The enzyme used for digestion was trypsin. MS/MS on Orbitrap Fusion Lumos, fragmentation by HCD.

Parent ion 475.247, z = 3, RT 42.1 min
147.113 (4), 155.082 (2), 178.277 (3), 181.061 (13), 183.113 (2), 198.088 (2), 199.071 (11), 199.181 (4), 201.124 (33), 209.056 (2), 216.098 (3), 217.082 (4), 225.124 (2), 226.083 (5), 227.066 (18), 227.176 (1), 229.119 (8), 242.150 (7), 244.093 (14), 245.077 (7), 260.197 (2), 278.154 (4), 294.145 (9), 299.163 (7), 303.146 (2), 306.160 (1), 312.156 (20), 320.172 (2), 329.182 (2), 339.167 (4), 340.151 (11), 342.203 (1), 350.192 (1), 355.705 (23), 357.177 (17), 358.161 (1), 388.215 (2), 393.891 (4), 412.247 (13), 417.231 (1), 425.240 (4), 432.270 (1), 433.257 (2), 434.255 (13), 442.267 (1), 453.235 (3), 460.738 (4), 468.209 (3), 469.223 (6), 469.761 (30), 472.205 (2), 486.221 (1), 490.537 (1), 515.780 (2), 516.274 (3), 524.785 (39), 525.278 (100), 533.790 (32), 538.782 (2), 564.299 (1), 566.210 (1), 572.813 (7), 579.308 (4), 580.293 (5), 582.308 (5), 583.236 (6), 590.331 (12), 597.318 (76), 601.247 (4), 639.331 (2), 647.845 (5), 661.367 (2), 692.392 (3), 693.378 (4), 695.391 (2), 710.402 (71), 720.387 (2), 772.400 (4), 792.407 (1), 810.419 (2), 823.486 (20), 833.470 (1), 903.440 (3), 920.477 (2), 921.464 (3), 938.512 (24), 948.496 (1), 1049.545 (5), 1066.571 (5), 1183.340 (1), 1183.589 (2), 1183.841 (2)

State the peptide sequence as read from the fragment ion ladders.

For precursor m/z 475.247 and charge 3+: neutral mass 1422.719 Da.

y ladder as read from the C-terminus, with water plus a proton (19.018) as the base:
y1 147.113: +128.095 = K
y2 278.154: +131.041 = M
y3 434.255: +156.101 = R
y4 597.318: +163.063 = Y
y5 710.402: +113.084 = L/I
y6 823.486: +113.084 = L/I
y7 938.512: +115.026 = D
y8 1066.571: +128.059 = Q
From the last y ion to the intact peptide (MH+): 357.16 = a stretch of undetermined residues

b ions: N-terminus first, starting mass one proton (1.007):
b2 245.077: +244.070 = tentatively D + E, or M(+15.99) + P, order unknown
b3 358.161: +113.084 = L/I
b4 486.221: +128.060 = Q
b5 601.247: +115.026 = D

These steps get as far as <gap 244.070>LQDLLYRMK, leaving the gaps open. Each L may be isoleucine.

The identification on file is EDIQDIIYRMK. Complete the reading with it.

244.070 Da is ED, whose residues add up to 244.070.
The peptide's calculated mass is 1422.718 Da.

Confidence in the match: 99%
Fragment annotation:
147.113 → y(1)
199.181 → int(II-CO)
201.124 → int(DI-CO)
216.098 → int(QD-CO)
217.082 → a(2)
227.066 → b(2)-H2O
227.176 → int(II)
229.119 → int(DI)
242.150 → int(IQ)
244.093 → int(QD)
245.077 → b(2)
278.154 → y(2)
299.163 → y(4)²⁺
320.172 → int(YR)
340.151 → b(3)-H2O
342.203 → int(DII)
355.705 → y(5)²⁺
357.177 → int(DIQ)
358.161 → b(3)
393.891 → y(9)³⁺
412.247 → y(6)²⁺
417.231 → y(3)-NH3
433.257 → int(IYR)
434.255 → y(3)
468.209 → b(4)-H2O
469.761 → y(7)²⁺
472.205 → int(DIQD)
486.221 → b(4)
524.785 → y(8)-H2O²⁺
525.278 → y(8)-NH3²⁺
533.790 → y(8)²⁺
564.299 → int(IYRM)
579.308 → y(4)-H2O
580.293 → y(4)-NH3
583.236 → b(5)-H2O
590.331 → y(9)²⁺
597.318 → y(4)
601.247 → b(5)
639.331 → y(10)-NH3²⁺
647.845 → y(10)²⁺
693.378 → y(5)-NH3
710.402 → y(5)
823.486 → y(6)
938.512 → y(7)
1049.545 → y(8)-NH3
1066.571 → y(8)